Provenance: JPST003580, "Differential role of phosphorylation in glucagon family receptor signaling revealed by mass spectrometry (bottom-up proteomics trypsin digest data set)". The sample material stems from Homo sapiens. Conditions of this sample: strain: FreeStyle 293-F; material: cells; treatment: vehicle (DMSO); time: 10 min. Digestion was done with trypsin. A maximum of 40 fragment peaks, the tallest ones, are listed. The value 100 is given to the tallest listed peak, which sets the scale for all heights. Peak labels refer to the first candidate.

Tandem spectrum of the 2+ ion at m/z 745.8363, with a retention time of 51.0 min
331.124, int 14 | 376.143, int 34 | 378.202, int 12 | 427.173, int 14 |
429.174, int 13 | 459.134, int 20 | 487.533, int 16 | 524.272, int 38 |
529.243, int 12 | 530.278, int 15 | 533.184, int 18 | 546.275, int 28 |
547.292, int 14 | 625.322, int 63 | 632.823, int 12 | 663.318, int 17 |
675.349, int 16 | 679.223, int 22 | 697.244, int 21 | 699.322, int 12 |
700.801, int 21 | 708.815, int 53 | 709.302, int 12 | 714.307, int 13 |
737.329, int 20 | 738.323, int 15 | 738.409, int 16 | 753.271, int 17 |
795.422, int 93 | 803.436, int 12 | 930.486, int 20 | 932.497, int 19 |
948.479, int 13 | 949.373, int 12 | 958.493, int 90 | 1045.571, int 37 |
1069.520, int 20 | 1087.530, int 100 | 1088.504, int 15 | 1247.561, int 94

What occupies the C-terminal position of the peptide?
Lysine [K].

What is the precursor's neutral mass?
(m/z − 1.00728) × 2 = 1489.658 Da.

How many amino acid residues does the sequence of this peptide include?
Its length is 11 residues.

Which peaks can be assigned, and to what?
a2+ = 376.143, y4+ = 524.272, b3+ = 533.184, y5+ = 625.322, precursor-NH3++ = 737.329, y6+ = 738.409, b5+ = 753.271, y7+ = 795.422, b7-H2O+ = 949.373, y8+ = 958.493, y9-H2O+ = 1069.520, y9+ = 1087.530, y10+ = 1247.561

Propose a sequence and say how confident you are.
1. [+57.0215]-WC[+57.0215]EYGLTFTEK (very likely)